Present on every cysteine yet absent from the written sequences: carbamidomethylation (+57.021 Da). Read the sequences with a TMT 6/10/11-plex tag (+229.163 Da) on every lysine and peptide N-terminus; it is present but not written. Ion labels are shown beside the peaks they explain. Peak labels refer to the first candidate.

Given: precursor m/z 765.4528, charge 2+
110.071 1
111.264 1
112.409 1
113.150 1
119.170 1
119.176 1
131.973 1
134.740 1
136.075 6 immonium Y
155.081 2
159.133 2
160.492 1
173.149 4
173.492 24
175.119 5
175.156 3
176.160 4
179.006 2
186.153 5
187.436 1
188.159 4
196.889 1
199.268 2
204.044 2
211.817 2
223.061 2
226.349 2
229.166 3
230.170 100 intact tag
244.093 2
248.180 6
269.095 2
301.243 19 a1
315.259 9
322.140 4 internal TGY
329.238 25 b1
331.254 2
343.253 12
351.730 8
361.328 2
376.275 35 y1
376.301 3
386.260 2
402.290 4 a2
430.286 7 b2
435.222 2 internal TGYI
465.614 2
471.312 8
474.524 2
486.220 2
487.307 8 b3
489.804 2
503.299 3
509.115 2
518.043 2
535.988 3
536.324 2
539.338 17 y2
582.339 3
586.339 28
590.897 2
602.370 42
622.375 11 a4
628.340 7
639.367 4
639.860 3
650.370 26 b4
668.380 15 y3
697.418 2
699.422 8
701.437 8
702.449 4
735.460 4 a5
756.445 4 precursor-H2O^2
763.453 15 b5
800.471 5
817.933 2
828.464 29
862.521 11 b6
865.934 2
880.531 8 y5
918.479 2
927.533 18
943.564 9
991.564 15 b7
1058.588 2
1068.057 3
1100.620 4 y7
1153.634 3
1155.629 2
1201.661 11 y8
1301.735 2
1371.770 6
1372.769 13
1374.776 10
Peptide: VTGYIVEYK [99%]
Formula: C67[13C]8H118N12[15N]2O19
Calculated monoisotopic mass: 1528.8907 Da
Share of listed intensity explained: 48%
Bond coverage: 8 of 8
Order taken from the database: none
Probably co-isolated: LQDLEVPEK (2+, m/z 764.95): b2 471.312, b3 586.339, y3 602.370, b4 699.422, y4 701.437, b5 828.464, b6 927.533, y6 943.564, y7 1058.588, b8 1153.634

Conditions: The origin of the sample is Sus scrofa domesticus. Digestion of the proteins employed trypsin. Instrument = Orbitrap Fusion; fragmentation = HCD.